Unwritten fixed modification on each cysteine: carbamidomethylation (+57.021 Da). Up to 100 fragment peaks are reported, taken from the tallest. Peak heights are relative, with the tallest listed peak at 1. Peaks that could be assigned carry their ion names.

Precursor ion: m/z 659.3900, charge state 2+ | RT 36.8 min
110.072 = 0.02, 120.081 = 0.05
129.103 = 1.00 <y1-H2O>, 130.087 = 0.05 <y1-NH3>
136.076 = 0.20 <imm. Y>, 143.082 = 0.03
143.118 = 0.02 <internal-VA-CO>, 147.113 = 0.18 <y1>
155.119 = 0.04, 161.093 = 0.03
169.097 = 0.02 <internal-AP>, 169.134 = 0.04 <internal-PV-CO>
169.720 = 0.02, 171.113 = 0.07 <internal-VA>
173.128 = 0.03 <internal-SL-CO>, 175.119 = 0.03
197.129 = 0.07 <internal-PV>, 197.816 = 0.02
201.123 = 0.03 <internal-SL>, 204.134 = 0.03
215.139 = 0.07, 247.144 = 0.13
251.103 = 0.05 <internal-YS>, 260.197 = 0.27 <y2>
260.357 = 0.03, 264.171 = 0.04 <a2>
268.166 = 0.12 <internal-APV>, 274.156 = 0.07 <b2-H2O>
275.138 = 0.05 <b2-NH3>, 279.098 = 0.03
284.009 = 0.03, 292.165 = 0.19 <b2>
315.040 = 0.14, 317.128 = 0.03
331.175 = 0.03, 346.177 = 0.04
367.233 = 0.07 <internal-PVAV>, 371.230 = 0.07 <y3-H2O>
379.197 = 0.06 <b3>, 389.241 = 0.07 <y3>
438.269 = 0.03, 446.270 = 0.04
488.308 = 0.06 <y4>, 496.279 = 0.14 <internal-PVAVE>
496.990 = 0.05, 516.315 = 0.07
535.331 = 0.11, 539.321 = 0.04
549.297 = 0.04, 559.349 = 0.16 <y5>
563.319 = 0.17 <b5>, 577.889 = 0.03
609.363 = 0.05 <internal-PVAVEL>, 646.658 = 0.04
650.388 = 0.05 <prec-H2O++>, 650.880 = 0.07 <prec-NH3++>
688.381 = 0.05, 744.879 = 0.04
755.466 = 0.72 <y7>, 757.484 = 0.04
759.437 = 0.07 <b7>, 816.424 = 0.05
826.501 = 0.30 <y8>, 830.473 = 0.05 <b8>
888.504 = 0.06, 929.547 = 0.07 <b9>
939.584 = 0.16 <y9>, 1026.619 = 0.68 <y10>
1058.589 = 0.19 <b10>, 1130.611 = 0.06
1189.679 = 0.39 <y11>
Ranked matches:
  KYSLAPVAVELK (prob. 0.99)
Precursor mass error: -3.7 ppm | Cleavages seen: 10 of 11 | Source protein: Phosphoglycerate kinase 2 (PGK2, P07205) | Location: 75-86

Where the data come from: Organism: Homo sapiens. Fragmentation = HCD.